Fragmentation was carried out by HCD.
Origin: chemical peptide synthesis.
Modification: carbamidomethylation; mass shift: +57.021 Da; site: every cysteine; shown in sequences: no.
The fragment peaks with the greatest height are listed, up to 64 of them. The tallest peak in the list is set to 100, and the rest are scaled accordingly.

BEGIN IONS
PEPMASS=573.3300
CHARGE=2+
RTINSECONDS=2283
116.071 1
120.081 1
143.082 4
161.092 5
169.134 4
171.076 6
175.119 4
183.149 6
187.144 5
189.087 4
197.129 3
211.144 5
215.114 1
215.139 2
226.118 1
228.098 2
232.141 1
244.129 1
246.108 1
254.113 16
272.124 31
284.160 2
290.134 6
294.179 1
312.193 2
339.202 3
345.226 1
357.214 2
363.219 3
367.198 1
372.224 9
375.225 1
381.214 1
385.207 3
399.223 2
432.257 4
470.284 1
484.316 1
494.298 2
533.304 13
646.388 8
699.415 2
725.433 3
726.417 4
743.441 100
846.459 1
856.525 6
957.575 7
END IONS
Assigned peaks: 175.12 (y1 +R); 232.14 (y2 +G); 345.23 (y3 +L); 432.26 (y4 +S); 533.30 (y5 +T); 646.39 (y6 +L); 743.44 (y7 +P); 372.22 (y7^2); 856.53 (y8 +L); 957.58 (y9 +T); 189.09 (b2 +TS); 290.13 (b3 +T); 215.11 (y2-NH3); 725.43 (y7-H2O); 726.42 (y7-NH3); 363.22 (y7-H2O^2); 470.28 (y9-H2O^2); 171.08 (b2-H2O); 272.12 (b3-H2O); 385.21 (b4-H2O); 161.09 (a2); 183.15 (LP-CO internal); 187.14 (TL-CO internal); 197.13 (TL-H2O internal); 211.14 (LP internal); 215.14 (TL internal); 294.18 (TLP-H2O internal); 312.19 (TLP internal); 399.22 (STLP internal)
ID: TSTLPLTSLGR
Estimated probability: 99%
Bond coverage: 9 of 10